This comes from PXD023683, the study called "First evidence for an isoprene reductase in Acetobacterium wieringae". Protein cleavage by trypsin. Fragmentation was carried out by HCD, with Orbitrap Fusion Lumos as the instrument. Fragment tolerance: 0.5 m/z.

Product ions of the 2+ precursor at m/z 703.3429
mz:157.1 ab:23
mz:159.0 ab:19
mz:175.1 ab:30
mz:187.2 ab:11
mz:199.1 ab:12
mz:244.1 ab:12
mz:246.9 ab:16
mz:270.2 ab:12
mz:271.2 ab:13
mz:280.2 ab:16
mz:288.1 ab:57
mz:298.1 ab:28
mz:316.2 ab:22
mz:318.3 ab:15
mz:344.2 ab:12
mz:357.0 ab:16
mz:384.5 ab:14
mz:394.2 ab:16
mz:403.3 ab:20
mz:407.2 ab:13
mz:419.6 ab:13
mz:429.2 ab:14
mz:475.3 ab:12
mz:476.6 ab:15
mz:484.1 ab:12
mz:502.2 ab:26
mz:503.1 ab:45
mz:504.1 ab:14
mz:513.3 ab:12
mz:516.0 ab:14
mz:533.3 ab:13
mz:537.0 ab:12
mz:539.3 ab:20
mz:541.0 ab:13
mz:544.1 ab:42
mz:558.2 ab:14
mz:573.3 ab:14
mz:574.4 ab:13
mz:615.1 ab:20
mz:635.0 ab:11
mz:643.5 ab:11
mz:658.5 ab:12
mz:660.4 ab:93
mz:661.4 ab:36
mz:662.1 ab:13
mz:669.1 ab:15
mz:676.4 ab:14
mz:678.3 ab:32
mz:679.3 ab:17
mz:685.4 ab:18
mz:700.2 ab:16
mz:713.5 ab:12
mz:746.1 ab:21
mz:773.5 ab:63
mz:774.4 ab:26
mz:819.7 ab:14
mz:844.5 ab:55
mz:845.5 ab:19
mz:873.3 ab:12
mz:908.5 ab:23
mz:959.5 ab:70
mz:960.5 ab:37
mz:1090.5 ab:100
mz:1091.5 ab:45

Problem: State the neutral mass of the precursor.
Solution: The expression (m/z − 1.00728) × 2 evaluates to 1404.671 Da.

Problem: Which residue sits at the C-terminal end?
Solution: Arginine, symbol R.

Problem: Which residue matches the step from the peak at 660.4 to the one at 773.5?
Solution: The separation is 113.1, consistent with leucine or isoleucine (L/I) at residue mass 113.1.

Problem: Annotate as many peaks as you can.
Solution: y(1)-H2O 157.1 | imm(W) 159.0 | y(1) 175.1 | a(2) 288.1 | b(2)-H2O 298.1 | b(2) 316.2 | y(3) 403.3 | b(3)-H2O 429.2 | b(4)-H2O 544.1 | y(5) 573.3 | y(6) 660.4 | y(6) isotope 661.4 | y(7) 773.5 | y(7) isotope 774.4 | y(8) 844.5 | y(8) isotope 845.5 | y(9) 959.5 | y(9) isotope 960.5 | y(10) 1090.5 | y(10) isotope 1091.5

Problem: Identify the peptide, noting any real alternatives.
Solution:
1. EWMDALSAVIDR [fairly confident]

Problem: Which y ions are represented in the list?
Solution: y1, y3, y5, y6, y7, y8, y9 and y10.

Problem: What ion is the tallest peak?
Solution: At m/z 1090.5 the ion is y(10), which denotes the last 10 residues (MDALSAVIDR), charge 1+.

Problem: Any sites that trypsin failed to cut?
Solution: No site was missed.

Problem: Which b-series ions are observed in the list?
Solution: b2.